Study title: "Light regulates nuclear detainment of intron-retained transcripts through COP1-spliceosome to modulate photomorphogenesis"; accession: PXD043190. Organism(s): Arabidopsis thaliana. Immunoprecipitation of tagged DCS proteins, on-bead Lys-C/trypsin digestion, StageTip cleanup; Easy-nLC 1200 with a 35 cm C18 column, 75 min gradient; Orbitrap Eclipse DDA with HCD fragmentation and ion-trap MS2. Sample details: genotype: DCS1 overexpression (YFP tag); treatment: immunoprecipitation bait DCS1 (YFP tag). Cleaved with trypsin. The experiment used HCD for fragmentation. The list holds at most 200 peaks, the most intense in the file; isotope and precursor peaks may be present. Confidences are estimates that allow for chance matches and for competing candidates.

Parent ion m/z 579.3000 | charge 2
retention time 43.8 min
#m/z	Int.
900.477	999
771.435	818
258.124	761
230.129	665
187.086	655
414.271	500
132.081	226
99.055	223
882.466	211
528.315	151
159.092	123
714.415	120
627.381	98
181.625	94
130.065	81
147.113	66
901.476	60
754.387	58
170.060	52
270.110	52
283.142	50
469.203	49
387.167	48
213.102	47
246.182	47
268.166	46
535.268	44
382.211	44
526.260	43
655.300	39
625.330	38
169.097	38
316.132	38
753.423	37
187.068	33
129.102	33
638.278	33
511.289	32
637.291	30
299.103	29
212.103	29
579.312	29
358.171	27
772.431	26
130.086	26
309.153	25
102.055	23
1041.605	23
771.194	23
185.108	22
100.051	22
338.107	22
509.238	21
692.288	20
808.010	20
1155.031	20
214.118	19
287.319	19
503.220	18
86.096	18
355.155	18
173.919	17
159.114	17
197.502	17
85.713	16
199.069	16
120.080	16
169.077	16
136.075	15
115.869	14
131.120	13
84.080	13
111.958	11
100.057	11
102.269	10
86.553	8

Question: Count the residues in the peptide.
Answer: Number of residues: 11.

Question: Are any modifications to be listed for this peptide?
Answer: No, nothing to report.

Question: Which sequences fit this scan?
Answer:
1. AWEGSVNPAVK: firm, 99%

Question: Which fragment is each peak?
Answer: K-NH3 immonium = 84.080, E immonium = 102.055, y1-H2O = 129.102, y1-NH3 = 130.086, y1 = 147.113, W immonium = 159.092, int(PA) = 169.097, int(NP) = 212.103, int(VN) = 214.118, a2 = 230.129, y2 = 246.182, b2 = 258.124, int(PAV) = 268.166, int(NPA) = 283.142, int(WE) = 316.132, int(GSVN) = 358.171, int(VNPA) = 382.211, b3 = 387.167, y4 = 414.271, y5-NH3 = 511.289, y5 = 528.315, y10-NH3^2 = 535.268, y6 = 627.381, y7 = 714.415, y8-H2O = 753.423, y8 = 771.435, y8 M+1 = 772.431, y9-H2O = 882.466, y9 = 900.477, y9 M+1 = 901.476

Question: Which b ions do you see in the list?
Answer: b2 and b3.

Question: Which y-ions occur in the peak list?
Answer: y1, y2, y4, y5, y6, y7, y8 and y9.

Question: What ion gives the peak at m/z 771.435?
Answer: You are looking at y8 at m/z 771.435, which corresponds to the last 8 residues (GSVNPAVK), charge 1+.